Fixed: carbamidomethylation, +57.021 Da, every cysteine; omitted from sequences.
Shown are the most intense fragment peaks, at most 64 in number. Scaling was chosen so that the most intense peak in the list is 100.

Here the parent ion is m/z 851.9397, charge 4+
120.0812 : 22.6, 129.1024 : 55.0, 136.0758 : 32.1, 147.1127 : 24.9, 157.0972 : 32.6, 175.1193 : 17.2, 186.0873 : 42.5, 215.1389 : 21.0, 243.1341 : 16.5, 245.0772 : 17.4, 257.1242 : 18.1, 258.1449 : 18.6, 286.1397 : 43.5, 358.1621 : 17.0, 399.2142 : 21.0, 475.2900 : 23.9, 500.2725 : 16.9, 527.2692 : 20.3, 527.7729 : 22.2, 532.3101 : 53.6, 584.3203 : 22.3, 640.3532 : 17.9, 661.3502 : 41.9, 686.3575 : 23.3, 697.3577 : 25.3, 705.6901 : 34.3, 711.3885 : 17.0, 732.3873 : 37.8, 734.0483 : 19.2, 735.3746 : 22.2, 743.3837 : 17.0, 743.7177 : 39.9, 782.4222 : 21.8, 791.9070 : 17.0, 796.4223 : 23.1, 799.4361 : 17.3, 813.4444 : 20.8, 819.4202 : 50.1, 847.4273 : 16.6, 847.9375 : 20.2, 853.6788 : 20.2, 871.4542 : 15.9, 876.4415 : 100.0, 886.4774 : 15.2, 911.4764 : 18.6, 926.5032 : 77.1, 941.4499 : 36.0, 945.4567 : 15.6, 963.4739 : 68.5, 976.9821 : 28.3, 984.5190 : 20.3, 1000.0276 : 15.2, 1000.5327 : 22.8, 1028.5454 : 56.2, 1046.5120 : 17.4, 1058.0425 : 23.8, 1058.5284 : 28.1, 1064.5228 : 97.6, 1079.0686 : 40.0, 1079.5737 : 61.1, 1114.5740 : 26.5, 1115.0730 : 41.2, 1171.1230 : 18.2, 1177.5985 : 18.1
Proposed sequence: RPSQTAHYILKSLEDIDM(ox)LLTSGSAEGSLQK
Confidence in the match: very high
Could also be: -
Elemental formula: C146H242N40O51S | Precursor mass error: +0.1 ppm | Protein: Outer dynein arm-docking complex subunit 4 (ODAD4, Q96NG3) | Protein positions: 266-296 | Species: Homo sapiens | Observed mass: 3403.730 Da | Order taken from the database: R1-Y8, K11-D17, S28-Q30
Interpreted peaks:
147.1127 → y1
475.2900 → y4
532.3101 → y5
661.3502 → y6
732.3873 → y7
819.4202 → y8
876.4415 → y9
963.4739 → y10
1064.5228 → y11
1177.5985 → y12
941.4499 → b8
527.7729 → b9²⁺
584.3203 → b10²⁺
984.5190 → b17²⁺
1058.0425 → b18²⁺
705.6901 → b18³⁺
1114.5740 → b19²⁺
743.3837 → b19³⁺
1171.1230 → b20²⁺
129.1024 → y1-H2O
258.1449 → y2-NH3
945.4567 → y10-H2O
1046.5120 → y11-H2O
847.4273 → prec-H2O⁴⁺
215.1389 → int(LT)
243.1341 → int(LE)
245.0772 → int(ED)
358.1621 → int(LED)
136.0758 → imm Y
743.7177 → b19³⁺ 13C
1115.0730 → b19²⁺ 13C

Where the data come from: Sample: Homo sapiens. Protease for the digest: trypsin. Fragmentation | HCD.